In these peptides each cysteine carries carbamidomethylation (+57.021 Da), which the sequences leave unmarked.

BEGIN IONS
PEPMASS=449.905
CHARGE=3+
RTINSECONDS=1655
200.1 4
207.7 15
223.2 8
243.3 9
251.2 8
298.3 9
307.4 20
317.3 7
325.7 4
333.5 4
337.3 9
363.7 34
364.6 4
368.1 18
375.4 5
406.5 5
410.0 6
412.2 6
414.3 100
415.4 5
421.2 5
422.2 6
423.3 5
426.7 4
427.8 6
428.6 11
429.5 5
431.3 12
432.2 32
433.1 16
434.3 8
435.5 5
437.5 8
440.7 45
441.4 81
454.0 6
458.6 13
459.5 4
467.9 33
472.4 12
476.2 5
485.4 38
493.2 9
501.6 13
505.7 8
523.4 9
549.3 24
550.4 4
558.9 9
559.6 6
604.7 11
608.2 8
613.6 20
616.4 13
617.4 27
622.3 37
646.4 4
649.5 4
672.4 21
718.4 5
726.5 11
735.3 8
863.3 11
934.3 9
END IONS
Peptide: SYSNAVLQAPAAR, 0.99
Calculated monoisotopic mass: 1346.6943 Da; Share of listed intensity explained: 47%; Order taken from the database: S1-Y2, S3-A5, A11-R13
Peak assignments:
ion	m/z
y4²⁺	207.7
a2	223.2
y5²⁺	243.3
b2	251.2
y6²⁺	307.4
y3	317.3
y7²⁺	363.7
b7²⁺	368.1
y4	414.3
y4 M+1	415.4
b8²⁺	432.2
b9²⁺	467.9
y5	485.4
b5	523.4
y11²⁺	549.3
b6	622.3
y7	726.5
b7	735.3
b8	863.3

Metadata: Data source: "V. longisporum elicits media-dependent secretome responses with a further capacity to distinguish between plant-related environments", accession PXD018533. Source organism: Verticillium longisporum. Conditions of this sample: strain: Vl43; material: culture supernatant (exoproteome); medium: simulated xylem medium; time: 4 days in test medium after 4 days pre-culture. Peptides were produced with trypsin as the protease. How were the spectra acquired? On LTQ Orbitrap Velos, using CID. MS2 resolution: low (0.5 m/z tolerance).